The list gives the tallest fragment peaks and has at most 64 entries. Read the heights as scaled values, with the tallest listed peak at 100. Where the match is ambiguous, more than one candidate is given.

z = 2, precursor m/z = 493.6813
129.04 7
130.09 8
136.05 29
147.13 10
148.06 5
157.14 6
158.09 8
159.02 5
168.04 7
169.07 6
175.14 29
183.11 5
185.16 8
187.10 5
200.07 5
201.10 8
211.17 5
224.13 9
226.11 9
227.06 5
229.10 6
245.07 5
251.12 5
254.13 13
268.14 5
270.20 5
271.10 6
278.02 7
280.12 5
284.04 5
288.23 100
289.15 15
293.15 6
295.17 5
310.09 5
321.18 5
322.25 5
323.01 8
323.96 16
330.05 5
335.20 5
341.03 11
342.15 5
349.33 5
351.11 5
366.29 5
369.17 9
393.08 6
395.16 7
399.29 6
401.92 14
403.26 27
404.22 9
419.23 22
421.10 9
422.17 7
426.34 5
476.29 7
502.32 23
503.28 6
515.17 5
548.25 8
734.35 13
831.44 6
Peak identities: -
Suggested sequence: no reliable match

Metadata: Derived from Mus musculus. The experiment used Orbitrap Fusion Lumos as its mass spectrometer. Low-resolution MS/MS; allow 0.5 m/z on fragment masses.